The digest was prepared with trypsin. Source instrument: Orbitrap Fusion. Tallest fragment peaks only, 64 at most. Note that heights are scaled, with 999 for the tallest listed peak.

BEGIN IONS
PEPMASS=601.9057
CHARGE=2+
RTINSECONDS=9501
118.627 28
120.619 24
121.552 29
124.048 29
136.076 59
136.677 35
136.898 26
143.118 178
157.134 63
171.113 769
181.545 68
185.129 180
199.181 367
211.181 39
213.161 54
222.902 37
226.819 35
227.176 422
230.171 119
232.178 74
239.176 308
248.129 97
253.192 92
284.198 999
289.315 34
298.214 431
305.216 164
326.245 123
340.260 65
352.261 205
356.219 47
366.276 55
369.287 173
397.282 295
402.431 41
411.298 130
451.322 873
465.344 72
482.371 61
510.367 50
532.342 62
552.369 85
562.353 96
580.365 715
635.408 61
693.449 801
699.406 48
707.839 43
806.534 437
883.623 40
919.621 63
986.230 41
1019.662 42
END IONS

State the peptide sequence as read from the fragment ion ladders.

From precursor m/z 601.9057 and charge 2+, the neutral mass comes to 1201.797 Da.

y series | from C-terminus | start H2O + H+ (19.018):
y1 451.322: +432.304 = K(+304.21)
y2 580.365: +129.043 = E
y3 693.449: +113.084 = L/I
y4 806.534: +113.085 = L/I
y5 919.621: +113.087 = L/I
From the last y ion up to MH+: 283.18 = a gap that this step does not resolve

b series, N-terminal end first, starting from the mass of a proton (1.007):
b2 171.113: +170.106 = maybe A + V, or G + L/I; order not shown
b3 284.198: +113.085 = L/I
b4 397.282: +113.084 = L/I
b5 510.367: +113.085 = L/I
Last b ion to MH+ minus water: 674.43 = a gap that this step does not resolve

Together the steps give {170.106}LLLLEK(+304.21), with each open stretch written as its mass. Leu and Ile weigh the same, so both are written L.

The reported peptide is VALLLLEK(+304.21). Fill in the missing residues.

VA accounts for the 170.106 gap (calc. 170.106).
Its calculated mass is 1201.797 Da, and the precursor gives 1201.797.

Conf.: high
Assigned peaks: 451.322 -> y1 | 580.365 -> y2 | 693.449 -> y3 | 806.534 -> y4 | 919.621 -> y5 | 552.369 -> y7^2 | 171.113 -> b2 | 284.198 -> b3 | 397.282 -> b4 | 510.367 -> b5 | 562.353 -> y2-H2O | 143.118 -> a2 | 369.287 -> a4 | 482.371 -> a5 | 157.134 -> int(AL-CO) | 185.129 -> int(AL) | 199.181 -> int(LL-CO) | 227.176 -> int(LL) | 298.214 -> int(ALL) | 340.260 -> int(LLL) | 356.219 -> int(LLE) | 411.298 -> int(ALLL) | 305.216 -> whole tag